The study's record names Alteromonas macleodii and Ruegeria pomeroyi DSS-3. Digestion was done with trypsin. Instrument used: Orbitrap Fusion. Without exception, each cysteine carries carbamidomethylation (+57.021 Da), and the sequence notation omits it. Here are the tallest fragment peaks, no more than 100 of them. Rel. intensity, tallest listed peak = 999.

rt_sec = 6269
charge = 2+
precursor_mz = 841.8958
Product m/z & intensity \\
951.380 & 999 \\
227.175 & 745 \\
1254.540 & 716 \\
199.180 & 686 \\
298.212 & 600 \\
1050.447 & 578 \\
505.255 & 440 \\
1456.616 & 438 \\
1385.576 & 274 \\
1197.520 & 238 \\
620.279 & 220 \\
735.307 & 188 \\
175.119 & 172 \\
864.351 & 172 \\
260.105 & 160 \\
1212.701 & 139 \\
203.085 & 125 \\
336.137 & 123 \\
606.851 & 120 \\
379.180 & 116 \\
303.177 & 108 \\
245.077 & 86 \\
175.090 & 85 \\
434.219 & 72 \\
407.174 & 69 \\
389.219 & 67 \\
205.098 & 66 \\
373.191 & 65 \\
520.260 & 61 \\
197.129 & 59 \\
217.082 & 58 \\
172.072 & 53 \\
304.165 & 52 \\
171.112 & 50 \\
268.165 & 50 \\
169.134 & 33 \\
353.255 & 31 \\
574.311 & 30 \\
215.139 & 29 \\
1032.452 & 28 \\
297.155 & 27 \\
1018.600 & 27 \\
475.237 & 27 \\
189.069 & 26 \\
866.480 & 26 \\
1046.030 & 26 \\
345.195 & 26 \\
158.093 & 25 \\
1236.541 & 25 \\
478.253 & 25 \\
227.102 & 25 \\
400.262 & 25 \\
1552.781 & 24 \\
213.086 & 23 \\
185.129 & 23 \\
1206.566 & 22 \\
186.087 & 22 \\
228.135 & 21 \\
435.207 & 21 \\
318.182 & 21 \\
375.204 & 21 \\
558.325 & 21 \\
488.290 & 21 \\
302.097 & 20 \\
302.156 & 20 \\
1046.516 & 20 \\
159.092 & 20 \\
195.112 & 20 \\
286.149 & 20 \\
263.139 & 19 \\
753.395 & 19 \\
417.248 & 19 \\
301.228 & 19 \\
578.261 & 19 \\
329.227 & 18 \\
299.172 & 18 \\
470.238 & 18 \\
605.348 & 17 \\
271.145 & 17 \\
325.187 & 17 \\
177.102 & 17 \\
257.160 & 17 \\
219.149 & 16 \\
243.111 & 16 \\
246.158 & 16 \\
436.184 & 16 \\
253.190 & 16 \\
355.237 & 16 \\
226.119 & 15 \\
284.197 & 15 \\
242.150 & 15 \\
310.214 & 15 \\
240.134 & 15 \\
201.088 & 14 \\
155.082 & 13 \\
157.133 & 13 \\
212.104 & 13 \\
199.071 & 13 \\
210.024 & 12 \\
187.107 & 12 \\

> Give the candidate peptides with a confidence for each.
- LIAMGFVSEDDAMGAR [high, 99%]

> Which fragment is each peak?
157.133 (internal IA-28) | 158.093 (y1-17) | 175.090 (internal AM-28) | 175.119 (y1) | 177.102 (internal GF-28) | 185.129 (internal IA) | 187.107 (internal VS) | 189.069 (internal MG) | 199.071 (internal SE-18) | 199.180 (a2) | 203.085 (internal AM) | 205.098 (internal GF) | 217.082 (internal SE) | 227.175 (b2) | 245.077 (internal ED) | 246.158 (y2) | 260.105 (internal AMG) | 286.149 (y3-17) | 298.212 (b3) | 302.097 (internal DDA) | 303.177 (y3) | 304.165 (internal GFV) | 336.137 (internal MGF) | 373.191 (internal IAMG) | 407.174 (internal AMGF) | 434.219 (y4) | 435.207 (internal MGFV) | 505.255 (y5) | 620.279 (y6) | 735.307 (y7) | 864.351 (y8) | 951.380 (y9) | 1050.447 (y10) | 1197.520 (y11) | 1254.540 (y12) | 1385.576 (y13) | 1456.616 (y14)